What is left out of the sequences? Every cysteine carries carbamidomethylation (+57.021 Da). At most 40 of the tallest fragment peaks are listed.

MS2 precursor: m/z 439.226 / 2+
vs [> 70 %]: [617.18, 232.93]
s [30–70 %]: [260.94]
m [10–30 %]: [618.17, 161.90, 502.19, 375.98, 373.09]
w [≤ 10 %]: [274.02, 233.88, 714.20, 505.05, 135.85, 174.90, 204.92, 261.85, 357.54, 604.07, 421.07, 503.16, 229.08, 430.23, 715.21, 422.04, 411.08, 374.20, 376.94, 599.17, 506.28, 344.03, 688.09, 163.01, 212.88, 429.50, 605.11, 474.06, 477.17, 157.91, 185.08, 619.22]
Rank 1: (+26.02)-YADEVVR
Certainty: likely, 80%
Could also be: something unlisted [unlikely, 20%]
Ion assignments:
- y(5), 617.18
- a(2), 232.93
- b(2), 260.94
- y(5) iso1, 618.17
- a(1), 161.90
- y(4), 502.19
- b(3), 375.98
- y(3), 373.09
- y(2), 274.02
- b(4), 505.05
- immonium Y, 135.85
- y(1), 174.90
- b(5), 604.07
- y(4) iso1, 503.16
- prec-H2O++, 430.23
- y(3) iso1, 374.20
- b(3) iso1, 376.94
- y(5)-H2O, 599.17
- b(5) iso1, 605.11

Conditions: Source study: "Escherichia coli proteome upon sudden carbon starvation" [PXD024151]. Sample species: Escherichia coli. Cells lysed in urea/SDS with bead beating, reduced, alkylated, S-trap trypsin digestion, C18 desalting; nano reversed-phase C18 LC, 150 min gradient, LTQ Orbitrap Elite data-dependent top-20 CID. Sample conditions: material: cells. Proteolytic enzyme: trypsin. The spectra come from LTQ Orbitrap Elite, and fragmentation was by CID. Low-resolution MS/MS; allow 0.5 m/z on fragment masses.